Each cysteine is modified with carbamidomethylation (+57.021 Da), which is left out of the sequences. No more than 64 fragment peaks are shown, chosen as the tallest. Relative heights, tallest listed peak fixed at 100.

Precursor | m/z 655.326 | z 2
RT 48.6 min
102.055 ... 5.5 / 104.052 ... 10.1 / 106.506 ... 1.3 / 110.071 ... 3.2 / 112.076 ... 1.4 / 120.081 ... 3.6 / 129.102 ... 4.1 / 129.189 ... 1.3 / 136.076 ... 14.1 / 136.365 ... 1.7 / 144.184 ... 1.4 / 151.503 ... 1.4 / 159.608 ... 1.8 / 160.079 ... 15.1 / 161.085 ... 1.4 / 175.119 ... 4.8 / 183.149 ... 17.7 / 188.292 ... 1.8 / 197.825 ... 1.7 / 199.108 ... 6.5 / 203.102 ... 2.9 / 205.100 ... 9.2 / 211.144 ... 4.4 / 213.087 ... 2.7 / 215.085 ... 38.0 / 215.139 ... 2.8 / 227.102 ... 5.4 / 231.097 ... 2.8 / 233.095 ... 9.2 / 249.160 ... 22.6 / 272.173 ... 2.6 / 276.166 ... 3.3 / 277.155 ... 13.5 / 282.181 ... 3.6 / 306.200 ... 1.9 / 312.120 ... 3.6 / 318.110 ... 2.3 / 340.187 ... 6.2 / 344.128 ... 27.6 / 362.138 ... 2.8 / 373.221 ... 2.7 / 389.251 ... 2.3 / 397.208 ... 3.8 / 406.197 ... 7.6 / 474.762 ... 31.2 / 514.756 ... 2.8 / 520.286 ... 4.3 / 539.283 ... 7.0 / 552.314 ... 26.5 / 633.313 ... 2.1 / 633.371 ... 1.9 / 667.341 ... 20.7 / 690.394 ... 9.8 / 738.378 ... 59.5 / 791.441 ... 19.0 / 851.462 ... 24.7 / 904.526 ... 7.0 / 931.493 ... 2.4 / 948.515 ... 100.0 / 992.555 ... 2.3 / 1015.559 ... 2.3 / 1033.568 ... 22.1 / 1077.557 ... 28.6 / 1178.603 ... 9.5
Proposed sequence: no peptide assigned

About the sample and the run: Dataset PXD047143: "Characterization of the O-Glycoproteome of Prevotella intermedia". The sample was obtained from Prevotella intermedia ATCC 25611 = DSM 20706. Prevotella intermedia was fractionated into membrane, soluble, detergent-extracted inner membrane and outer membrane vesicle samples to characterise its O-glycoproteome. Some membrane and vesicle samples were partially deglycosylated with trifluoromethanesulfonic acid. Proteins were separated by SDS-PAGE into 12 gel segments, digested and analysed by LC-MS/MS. Sample details: strain: ATCC 25611. Proteolysis: trypsin. The instrument used was Orbitrap Fusion Lumos.